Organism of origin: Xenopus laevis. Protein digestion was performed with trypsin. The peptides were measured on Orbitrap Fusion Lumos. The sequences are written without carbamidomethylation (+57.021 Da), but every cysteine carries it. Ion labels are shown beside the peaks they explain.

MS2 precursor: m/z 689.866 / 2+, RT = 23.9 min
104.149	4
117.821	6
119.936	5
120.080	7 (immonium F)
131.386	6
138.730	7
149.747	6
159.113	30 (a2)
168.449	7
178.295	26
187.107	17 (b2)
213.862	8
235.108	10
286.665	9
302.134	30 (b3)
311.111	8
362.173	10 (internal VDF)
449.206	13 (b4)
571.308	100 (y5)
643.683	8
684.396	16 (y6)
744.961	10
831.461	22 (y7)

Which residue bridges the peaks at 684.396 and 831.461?
Peak-to-peak difference 147.065; matches phenylalanine (F), residue mass 147.068.

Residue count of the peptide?
It contains 12 residues.

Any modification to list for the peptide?
No reportable modification.

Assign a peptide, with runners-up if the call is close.
SVDFVFIPPETK (prob. 99%)

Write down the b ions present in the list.
b2, b3 and b4.

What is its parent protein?
Replication timing regulatory factor 1 S homeolog (rif1.S, I6N3H5), residues 1049 to 1060.

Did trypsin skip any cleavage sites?
None.